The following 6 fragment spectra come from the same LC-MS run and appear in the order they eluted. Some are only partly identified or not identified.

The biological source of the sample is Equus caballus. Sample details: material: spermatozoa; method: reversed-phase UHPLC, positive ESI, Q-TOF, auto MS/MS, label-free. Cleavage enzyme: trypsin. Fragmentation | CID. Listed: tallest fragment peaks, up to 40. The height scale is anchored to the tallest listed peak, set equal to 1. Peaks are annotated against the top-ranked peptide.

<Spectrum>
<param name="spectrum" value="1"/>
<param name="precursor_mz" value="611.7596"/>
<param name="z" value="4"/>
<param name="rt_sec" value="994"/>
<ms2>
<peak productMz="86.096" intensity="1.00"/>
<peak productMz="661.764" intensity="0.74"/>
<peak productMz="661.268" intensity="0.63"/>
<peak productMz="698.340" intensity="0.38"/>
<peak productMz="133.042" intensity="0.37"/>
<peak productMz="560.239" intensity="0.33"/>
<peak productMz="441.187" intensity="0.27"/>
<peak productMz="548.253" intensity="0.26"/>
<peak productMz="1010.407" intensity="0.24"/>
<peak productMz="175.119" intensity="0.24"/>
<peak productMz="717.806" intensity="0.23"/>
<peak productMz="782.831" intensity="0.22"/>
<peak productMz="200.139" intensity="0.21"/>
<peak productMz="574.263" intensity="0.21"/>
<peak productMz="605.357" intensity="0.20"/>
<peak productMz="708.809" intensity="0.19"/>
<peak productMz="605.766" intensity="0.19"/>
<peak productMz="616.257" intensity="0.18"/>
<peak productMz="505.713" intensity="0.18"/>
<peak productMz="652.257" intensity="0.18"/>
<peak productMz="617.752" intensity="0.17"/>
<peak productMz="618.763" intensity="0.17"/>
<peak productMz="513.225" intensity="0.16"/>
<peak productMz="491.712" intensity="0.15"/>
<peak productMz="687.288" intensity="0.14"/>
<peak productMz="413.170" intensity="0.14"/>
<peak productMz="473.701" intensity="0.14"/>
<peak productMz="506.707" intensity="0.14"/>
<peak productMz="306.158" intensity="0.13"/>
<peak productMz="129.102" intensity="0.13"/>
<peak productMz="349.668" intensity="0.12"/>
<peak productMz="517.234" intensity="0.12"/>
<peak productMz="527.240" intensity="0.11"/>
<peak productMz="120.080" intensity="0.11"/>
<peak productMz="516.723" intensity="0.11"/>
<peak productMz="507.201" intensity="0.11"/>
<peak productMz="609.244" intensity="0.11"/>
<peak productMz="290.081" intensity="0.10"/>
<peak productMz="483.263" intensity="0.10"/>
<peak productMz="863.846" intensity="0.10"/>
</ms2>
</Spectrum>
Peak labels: no assignments
Best candidate: unknown

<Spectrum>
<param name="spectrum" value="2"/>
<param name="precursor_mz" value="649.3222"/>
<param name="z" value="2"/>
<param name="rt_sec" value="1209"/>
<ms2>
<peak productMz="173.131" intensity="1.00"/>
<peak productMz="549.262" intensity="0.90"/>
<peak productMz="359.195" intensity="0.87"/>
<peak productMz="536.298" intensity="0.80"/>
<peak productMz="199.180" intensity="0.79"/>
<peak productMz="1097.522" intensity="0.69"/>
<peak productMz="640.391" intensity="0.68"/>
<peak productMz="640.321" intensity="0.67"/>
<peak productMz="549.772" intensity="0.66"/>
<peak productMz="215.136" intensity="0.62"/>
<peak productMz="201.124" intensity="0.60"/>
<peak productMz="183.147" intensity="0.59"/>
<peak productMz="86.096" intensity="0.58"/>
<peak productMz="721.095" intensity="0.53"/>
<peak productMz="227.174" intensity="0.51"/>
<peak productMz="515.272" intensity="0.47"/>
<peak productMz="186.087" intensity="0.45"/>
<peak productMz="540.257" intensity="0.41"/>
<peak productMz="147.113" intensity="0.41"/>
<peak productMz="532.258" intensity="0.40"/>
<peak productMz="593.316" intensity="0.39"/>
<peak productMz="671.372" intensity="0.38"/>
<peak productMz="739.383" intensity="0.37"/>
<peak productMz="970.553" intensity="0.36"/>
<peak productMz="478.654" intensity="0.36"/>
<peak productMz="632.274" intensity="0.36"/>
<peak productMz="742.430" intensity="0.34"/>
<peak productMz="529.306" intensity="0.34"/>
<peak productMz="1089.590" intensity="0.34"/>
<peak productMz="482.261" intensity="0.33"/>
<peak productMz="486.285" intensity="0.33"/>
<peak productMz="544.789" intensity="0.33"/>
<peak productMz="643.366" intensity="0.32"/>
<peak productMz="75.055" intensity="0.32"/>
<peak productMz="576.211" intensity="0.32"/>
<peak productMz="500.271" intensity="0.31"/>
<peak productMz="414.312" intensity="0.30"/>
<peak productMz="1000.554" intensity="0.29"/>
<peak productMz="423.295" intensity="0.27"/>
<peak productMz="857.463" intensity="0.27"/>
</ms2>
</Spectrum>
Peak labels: no assignments
Best candidate: no reliable match

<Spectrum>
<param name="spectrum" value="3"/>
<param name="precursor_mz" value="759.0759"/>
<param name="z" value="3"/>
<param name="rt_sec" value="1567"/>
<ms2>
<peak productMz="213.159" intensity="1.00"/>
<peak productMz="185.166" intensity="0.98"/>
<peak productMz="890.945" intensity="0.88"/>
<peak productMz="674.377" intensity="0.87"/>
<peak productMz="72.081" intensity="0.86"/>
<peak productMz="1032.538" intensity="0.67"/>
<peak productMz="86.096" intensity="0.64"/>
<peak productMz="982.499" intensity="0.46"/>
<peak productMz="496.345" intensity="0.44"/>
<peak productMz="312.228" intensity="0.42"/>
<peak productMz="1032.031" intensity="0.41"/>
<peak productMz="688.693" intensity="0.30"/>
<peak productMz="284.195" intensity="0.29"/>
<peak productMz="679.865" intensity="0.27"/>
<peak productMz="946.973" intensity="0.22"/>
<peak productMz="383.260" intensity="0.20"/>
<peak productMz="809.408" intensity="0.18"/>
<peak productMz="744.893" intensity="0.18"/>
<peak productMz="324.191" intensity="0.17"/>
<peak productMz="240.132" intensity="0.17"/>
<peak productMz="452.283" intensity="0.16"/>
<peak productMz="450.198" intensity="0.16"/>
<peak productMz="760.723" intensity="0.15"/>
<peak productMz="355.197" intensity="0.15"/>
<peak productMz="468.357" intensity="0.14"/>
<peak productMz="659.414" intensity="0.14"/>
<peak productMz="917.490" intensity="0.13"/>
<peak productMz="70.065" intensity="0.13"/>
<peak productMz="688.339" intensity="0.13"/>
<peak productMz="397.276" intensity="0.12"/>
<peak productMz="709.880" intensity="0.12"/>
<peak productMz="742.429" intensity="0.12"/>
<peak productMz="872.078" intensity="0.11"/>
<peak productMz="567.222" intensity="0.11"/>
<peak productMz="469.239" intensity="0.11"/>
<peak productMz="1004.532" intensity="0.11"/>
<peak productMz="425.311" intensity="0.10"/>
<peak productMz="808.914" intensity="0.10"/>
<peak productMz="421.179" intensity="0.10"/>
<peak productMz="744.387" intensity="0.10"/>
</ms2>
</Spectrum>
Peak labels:
70.065: P immonium
86.096: L/I immonium
679.865: b13^2
744.387: y14^2
744.893: y14^2 13C
Best candidate: KILC(cam)SSPELTSAANPPLFAEK selected as M+2
Estimated probability: 35%
Next best: none

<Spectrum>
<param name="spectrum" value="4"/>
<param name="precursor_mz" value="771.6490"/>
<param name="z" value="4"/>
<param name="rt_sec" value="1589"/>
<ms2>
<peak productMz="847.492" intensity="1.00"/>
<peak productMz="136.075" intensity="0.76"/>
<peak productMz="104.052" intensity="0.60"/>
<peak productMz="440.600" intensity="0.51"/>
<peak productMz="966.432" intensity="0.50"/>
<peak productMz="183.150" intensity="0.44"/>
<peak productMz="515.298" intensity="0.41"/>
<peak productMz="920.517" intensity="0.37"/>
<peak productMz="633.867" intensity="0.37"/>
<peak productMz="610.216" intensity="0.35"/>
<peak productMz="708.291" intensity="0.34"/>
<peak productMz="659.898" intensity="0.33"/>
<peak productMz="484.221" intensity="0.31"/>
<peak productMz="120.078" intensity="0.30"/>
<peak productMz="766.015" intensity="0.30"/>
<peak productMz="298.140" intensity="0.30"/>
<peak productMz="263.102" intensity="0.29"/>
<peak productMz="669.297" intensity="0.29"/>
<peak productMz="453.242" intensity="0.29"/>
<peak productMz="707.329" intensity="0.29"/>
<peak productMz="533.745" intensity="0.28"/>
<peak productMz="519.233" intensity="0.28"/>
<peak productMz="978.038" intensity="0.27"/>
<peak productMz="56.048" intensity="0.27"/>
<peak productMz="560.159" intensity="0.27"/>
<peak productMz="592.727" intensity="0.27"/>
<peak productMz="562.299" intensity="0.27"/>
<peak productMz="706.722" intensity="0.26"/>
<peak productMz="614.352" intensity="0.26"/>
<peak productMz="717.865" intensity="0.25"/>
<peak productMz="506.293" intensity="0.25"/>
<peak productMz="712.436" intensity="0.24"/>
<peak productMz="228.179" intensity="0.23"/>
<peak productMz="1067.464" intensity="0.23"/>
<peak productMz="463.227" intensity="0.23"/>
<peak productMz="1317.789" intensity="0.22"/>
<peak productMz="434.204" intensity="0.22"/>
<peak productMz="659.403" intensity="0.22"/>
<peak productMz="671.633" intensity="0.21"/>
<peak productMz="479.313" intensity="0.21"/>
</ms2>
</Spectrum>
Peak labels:
104.052: M immonium
120.078: F immonium
136.075: Y immonium
298.140: int. PEA
463.227: b4-H2O
479.313: y8^2
506.293: y4
659.403: y11^2
669.297: b6
712.436: int. PILKPY
717.865: y24^4
920.517: y15^2
966.432: b9
1317.789: y11
Best candidate: TLHEGMPEAYNFDFITMKPILKPYVK selected as M+1
Estimated probability: 35%
Next best: TLHEGMPEAYN(deam)FDFITMKPILKPYVK, probability 25%
A deamidated peptide is hard to tell from a heavier isotope of the unmodified one.

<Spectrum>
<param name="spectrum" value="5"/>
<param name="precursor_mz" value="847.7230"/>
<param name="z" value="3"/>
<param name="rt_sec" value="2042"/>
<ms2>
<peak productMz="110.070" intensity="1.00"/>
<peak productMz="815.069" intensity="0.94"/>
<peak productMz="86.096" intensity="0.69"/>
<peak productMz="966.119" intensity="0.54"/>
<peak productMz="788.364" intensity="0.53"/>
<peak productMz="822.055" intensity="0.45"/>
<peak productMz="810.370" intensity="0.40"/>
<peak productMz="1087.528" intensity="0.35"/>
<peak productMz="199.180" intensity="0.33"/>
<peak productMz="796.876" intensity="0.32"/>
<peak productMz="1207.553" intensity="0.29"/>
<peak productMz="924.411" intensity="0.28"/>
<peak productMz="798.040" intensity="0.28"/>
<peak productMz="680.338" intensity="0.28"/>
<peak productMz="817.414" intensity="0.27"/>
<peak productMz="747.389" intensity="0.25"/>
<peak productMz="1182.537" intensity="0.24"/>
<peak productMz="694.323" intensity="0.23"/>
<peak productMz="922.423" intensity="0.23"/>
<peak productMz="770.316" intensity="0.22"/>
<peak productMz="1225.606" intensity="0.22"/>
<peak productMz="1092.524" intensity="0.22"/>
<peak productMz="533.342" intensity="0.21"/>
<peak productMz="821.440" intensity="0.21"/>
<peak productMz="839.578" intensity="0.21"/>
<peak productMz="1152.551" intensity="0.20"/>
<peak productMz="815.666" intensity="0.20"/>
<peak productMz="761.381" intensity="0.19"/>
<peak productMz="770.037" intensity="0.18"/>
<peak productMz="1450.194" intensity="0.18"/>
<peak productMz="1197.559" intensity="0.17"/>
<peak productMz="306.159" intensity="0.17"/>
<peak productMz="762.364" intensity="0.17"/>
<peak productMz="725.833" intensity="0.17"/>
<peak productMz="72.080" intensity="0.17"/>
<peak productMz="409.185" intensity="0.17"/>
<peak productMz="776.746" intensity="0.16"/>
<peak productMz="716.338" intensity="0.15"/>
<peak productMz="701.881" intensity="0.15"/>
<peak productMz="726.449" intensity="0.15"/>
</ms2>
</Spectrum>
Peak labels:
72.080: V immonium
86.096: L/I immonium
110.070: H immonium
306.159: y2
680.338: b6
694.323: y6
761.381: b15-H3PO4^2
810.370: b15^2
815.069: prec-H3PO4^3
922.423: y8
924.411: b17^2
1092.524: y10
1197.559: b11
1207.553: y11
Best candidate: S(ph)ALSKIASEMVHDAVEVTSAEMR
Estimated probability: 55%
Next best: SALS(ph)KIASEMVHDAVEVTSAEMR, probability 20%
The site of the modification is ambiguous.

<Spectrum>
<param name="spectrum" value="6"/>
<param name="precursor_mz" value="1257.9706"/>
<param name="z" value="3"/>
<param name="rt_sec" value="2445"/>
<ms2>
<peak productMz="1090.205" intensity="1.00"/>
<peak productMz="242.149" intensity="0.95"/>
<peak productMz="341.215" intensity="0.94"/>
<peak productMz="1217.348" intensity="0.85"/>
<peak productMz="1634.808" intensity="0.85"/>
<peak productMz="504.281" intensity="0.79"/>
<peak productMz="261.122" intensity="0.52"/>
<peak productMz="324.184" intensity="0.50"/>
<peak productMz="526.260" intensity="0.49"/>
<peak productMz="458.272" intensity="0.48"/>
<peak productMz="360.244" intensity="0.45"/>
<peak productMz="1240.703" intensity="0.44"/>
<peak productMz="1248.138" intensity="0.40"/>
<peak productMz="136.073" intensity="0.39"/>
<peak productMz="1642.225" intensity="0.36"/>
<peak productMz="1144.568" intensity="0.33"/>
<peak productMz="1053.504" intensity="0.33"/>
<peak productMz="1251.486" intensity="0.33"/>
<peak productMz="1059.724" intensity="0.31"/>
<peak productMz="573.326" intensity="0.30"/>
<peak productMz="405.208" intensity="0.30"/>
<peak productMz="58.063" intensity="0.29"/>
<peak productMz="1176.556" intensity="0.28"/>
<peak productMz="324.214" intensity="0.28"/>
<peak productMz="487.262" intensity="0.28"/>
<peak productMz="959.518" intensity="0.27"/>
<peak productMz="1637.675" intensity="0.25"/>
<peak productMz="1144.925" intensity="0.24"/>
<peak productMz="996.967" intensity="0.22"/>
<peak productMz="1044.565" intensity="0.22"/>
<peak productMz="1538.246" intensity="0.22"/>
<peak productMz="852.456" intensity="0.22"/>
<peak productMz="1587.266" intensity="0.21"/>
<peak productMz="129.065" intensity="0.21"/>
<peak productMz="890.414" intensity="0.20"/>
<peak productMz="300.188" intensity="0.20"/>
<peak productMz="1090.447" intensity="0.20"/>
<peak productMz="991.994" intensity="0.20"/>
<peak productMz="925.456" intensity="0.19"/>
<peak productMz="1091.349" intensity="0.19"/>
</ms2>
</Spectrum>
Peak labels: no assignments
Best candidate: no reliable match